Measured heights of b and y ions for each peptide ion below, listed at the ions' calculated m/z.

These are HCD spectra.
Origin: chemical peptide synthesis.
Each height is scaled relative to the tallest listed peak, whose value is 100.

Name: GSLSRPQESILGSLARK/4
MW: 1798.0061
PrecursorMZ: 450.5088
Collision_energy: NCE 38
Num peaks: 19
145.06 13 b2
147.11 5 y1
244.17 6 y4²⁺
258.14 5 b3
287.69 5 y5²⁺
303.21 3 y2
316.20 7 y6²⁺
372.74 7 y7²⁺
374.25 20 y3
487.34 13 y4
501.28 2 b5
574.37 17 y5
631.39 100 y6
744.47 42 y7
855.43 1 b8
857.56 3 y8
942.46 2 b9
944.59 2 y9
1073.63 1 y10

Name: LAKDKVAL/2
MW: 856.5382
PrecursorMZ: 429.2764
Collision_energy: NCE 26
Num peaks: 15
132.10 45 y1
185.13 42 b2
203.14 52 y2
302.21 2 y3
313.22 2 b3
328.21 5 b6²⁺
337.22 75 y6²⁺
363.73 46 b7²⁺
372.73 100 y7²⁺
428.25 6 b4
430.30 7 y4
545.33 40 y5
556.35 12 b5
673.42 97 y6
744.46 68 y7

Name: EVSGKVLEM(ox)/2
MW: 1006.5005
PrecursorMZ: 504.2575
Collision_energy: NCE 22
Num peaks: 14
166.05 64 y1
229.12 26 b2
295.10 27 y2
316.15 4 b3
390.20 32 y7²⁺
408.18 9 y3
439.74 2 y8²⁺
507.25 6 y4
600.34 2 b6
635.34 4 y5
692.36 22 y6
713.42 5 b7
779.40 100 y7
842.46 9 b8

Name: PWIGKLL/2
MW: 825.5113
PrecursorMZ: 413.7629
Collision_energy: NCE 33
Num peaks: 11
132.10 20 y1
245.19 21 y2
284.14 100 b2
348.22 7 b6²⁺
373.28 15 y3
397.22 12 b3
430.30 34 y4
454.24 10 b4
543.39 17 y5
582.34 15 b5
729.47 13 y6

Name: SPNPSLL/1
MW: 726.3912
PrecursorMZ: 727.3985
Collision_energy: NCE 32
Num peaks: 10
185.09 37 b2
245.19 13 y2
299.14 20 b3
332.22 7 y3
396.19 8 b4
429.27 100 y4
483.22 29 b5
543.31 6 y5
596.30 18 b6
640.37 4 y6

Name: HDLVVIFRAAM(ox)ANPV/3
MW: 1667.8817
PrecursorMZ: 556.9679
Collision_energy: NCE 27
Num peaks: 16
118.09 4 y1
215.14 100 y2
253.09 16 b2
329.18 2 y3
339.20 2 b6²⁺
366.18 9 b3
465.25 15 b4
490.79 3 b8²⁺
526.31 2 b9²⁺
561.82 12 b10²⁺
564.31 12 b5
635.34 21 b11²⁺
670.86 25 b12²⁺
677.40 4 b6
727.88 79 b13²⁺
776.41 1 b14²⁺

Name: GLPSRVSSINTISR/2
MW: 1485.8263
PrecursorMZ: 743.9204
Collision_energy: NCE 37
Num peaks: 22
171.11 31 b2
175.12 100 y1
262.15 31 y2
268.17 13 b3
375.24 15 y3
476.28 14 y4
511.30 30 b5
590.33 19 y5
610.37 8 b6
658.87 50 y12²⁺
697.40 7 b7
703.41 14 y6
715.41 12 y13²⁺
784.43 12 b8
790.44 31 y7
877.47 99 y8
897.52 23 b9
976.54 80 y9
1011.56 36 b10
1112.61 32 b11
1225.69 9 b12
1312.72 15 b13

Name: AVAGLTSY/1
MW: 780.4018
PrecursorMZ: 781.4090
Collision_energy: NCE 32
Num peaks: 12
171.11 50 b2
182.08 22 y1
242.15 69 b3
269.11 38 y2
299.17 100 b4
370.16 29 y3
412.26 22 b5
483.24 9 y4
513.30 18 b6
540.27 2 y5
600.34 7 b7
611.30 6 y6